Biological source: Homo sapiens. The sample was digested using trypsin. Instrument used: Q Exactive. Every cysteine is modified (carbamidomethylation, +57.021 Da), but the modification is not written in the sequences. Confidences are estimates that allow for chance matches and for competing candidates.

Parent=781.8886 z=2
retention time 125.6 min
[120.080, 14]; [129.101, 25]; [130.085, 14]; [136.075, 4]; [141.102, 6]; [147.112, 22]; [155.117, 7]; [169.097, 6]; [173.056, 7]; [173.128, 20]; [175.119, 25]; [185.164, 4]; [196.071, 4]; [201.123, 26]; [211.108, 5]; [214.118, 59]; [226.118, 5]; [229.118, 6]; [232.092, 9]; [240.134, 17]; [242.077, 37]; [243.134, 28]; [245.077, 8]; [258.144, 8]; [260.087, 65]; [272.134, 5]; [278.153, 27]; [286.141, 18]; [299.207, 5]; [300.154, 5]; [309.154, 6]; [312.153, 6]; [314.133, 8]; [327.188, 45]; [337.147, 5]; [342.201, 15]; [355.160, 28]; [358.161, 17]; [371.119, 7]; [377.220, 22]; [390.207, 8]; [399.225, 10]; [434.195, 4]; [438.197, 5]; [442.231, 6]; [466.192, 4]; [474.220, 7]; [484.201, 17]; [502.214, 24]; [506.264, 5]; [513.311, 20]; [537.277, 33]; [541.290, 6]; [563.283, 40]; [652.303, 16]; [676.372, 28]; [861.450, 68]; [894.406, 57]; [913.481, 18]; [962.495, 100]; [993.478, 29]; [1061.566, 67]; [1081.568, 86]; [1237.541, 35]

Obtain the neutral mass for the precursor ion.
(m/z − 1.00728) × 2 = 1561.763 Da.

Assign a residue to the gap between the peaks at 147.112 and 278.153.
The difference is 131.041, which corresponds to methionine (M), residue mass 131.040.

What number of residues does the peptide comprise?
15 residues.

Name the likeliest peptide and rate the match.
DGSLEVTGQLGEVMK
Certainty: very strong

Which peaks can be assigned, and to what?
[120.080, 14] ?; [129.101, 25] y1-18; [130.085, 14] y1-17; [136.075, 4] ?; [141.102, 6] ?; [147.112, 22] y1; [155.117, 7] ?; [169.097, 6] ?; [173.056, 7] b2; [173.128, 20] internal-SL-28; [175.119, 25] ?; [185.164, 4] ?; [196.071, 4] ?; [201.123, 26] internal-SL; [211.108, 5] internal-EV-18; [214.118, 59] ?; [226.118, 5] ?; [229.118, 6] internal-EV; [232.092, 9] a3; [240.134, 17] internal-GSL-18; [242.077, 37] b3-18; [243.134, 28] internal-LE; [245.077, 8] ?; [258.144, 8] internal-GSL; [260.087, 65] b3; [272.134, 5] ?; [278.153, 27] y2; [286.141, 18] internal-GEV; [299.207, 5] ?; [300.154, 5] internal-LGE; [309.154, 6] ?; [312.153, 6] ?; [314.133, 8] ?; [327.188, 45] ?; [337.147, 5] ?; [342.201, 15] internal-LEV; [355.160, 28] b4-18; [358.161, 17] ?; [371.119, 7] ?; [377.220, 22] y3; [390.207, 8] ?; [399.225, 10] internal-LGEV; [434.195, 4] ?; [438.197, 5] ?; [442.231, 6] ?; [466.192, 4] ?; [474.220, 7] a5; [484.201, 17] b5-18; [502.214, 24] b5; [506.264, 5] y4; [513.311, 20] ?; [537.277, 33] ?; [541.290, 6] ?; [563.283, 40] y5; [652.303, 16] ?; [676.372, 28] y6; [861.450, 68] y8; [894.406, 57] ?; [913.481, 18] ?; [962.495, 100] y9; [993.478, 29] ?; [1061.566, 67] y10; [1081.568, 86] ?; [1237.541, 35] ?

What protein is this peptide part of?
Lon protease homolog, mitochondrial (LONP1, P36776), residues 797 to 811.

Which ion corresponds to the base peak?
Assignment for m/z 962.495: y9, i.e. the last 9 residues (TGQLGEVMK), charge 1+.

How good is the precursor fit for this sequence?
m/z calculated: 781.8902. Resulting error: -2.0 ppm.